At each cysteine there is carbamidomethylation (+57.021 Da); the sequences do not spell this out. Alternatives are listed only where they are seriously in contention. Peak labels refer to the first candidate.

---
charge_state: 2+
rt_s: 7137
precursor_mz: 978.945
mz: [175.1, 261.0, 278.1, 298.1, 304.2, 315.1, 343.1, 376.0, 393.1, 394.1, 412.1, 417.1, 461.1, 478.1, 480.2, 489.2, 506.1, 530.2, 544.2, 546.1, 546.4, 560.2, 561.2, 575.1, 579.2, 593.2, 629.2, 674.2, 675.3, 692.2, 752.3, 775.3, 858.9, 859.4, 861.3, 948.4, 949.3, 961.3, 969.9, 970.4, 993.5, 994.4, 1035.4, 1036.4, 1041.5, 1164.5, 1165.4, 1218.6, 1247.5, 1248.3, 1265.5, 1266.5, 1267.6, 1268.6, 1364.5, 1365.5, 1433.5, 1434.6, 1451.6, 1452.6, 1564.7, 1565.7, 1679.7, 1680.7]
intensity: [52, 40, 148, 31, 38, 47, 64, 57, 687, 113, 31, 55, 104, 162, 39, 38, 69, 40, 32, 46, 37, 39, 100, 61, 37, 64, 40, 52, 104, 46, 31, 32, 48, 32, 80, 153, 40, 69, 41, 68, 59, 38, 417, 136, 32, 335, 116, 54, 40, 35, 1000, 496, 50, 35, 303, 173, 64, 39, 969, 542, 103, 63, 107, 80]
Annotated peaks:
| m/z | ion |
|---|---|
| 1265.5 | y10 |
| 1451.6 | y12 |
| 393.1 | b3 |
| 1452.6 | y12 iso1 |
| 1266.5 | y10 iso1 |
| 1035.4 | y8 |
| 1164.5 | y9 |
| 1364.5 | y11 |
| 1365.5 | y11 iso1 |
| 478.1 | a4 |
| 948.4 | y7 |
| 278.1 | b2 |
| 1036.4 | y8 iso1 |
| 1165.4 | y9 iso1 |
| 394.1 | b3 iso1 |
| 1679.7 | y14 |
| 675.3 | y5 |
| 1564.7 | y13 |
| 1680.7 | y14 iso1 |
| 861.3 | y6 |
| 506.1 | b4 |
| 593.2 | b5 |
| 1433.5 | y12-H2O |
| 1565.7 | y13 iso1 |
| 575.1 | b5-H2O |
| 376.0 | b3-NH3 |
| 417.1 | y3 |
| 674.2 | b6-H2O |
| 175.1 | y1 |
| 546.1 | y4 |
| 692.2 | b6 |
| 969.9 | precursor-H2O++ |
| 949.3 | y7 iso1 |
| 1247.5 | y10-H2O |
| 261.0 | b2-NH3 |
| 304.2 | y2 |
| 489.2 | b4-NH3 |
| 1248.3 | y10-H2O iso1 |
| 775.3 | b7-H2O |
Likeliest peptide: YNDISVTESSWEELER
Probability: 0.99
Mods: none
Explained intensity: 86%
Backbone bonds with an ion: 14 of 15
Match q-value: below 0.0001
From protein: Ubiquitin carboxyl-terminal hydrolase 28 (Usp28, Q5I043)
Location: 621-636
Protein's organism: Mus musculus

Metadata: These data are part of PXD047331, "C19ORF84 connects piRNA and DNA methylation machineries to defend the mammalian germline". Sample species: Mus musculus. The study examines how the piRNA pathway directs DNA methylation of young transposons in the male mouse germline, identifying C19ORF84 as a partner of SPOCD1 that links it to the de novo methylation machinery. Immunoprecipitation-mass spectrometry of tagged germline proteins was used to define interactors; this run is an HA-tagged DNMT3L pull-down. Proteins were subjected to digestion with trypsin. Spectra from Orbitrap Fusion Lumos, fragmentation method HCD. Fragment masses are of low resolution, good to about 0.5 m/z.